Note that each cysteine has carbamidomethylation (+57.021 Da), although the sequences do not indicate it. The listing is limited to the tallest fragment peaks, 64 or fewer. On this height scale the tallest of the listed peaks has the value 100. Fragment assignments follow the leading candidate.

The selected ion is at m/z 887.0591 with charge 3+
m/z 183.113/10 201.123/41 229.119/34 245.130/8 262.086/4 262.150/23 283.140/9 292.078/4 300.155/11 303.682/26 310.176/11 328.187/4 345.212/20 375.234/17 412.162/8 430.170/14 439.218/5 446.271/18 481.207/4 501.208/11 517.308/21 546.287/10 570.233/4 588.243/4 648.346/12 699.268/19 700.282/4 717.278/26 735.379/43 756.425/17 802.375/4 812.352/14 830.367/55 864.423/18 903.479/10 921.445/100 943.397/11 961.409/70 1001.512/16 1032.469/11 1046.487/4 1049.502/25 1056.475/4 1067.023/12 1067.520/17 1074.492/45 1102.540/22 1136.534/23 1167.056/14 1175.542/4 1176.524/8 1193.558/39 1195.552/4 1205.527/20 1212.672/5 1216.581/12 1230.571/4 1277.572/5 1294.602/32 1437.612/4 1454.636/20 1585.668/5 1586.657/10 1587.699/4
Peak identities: 183.113 (LS-H2O internal), 201.123 (LS internal), 245.130 (IM internal), 262.086 (CT internal), 262.150 (y2), 292.078 (MC internal), 375.234 (y3), 412.162 (b3-H2O), 430.170 (b3), 446.271 (y4), 481.207 (b8^2), 501.208 (b4), 517.308 (y5), 570.233 (b5-H2O), 588.243 (b5), 648.346 (y6), 699.268 (b6-H2O), 717.278 (b6), 735.379 (y7), 802.375 (a7), 812.352 (b7-H2O), 830.367 (b7), 864.423 (y8), 921.445 (y9), 943.397 (b8-H2O), 961.409 (b8), 1032.469 (y10-NH3), 1049.502 (y10), 1056.475 (b9-H2O), 1074.492 (b9), 1136.534 (y11), 1175.542 (y12-H2O), 1176.524 (y12-NH3), 1193.558 (y12), 1205.527 (b10), 1277.572 (y13-NH3), 1294.602 (y13), 1437.612 (y14-NH3), 1454.636 (y14), 1585.668 (y15)
Possible peptides: {"EYHASEIMIMCTGSQGESMAALSR": 0.99}
PTMs: only the fixed ones; Chemical formula: C108H175N31O39S4; Precursor mass error: +0.3 ppm; Explained intensity: 74%; Bonds covered: 20 of 23; Measured neutral mass: 2658.155 Da; Order taken from the database: E1-H3, S23-R24
Further peaks fit a co-eluting peptide: EVVEAMCENTERPVIFPISNPTK, 3+, precursor 887.44. Ions: 229.119 (b2), 328.187 (b3), 345.212 (y3), 546.287 (y5), 756.425 (y7)

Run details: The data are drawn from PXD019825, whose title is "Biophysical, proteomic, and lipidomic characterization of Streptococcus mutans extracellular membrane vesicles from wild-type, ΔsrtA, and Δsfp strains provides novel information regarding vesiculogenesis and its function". Species: Streptococcus mutans serotype C. Experimental condition: material: cytoplasmic membrane; medium: Terleckyj defined medium; genotype: wild type. Proteins were subjected to digestion with trypsin. MS/MS acquired on Q Exactive HF.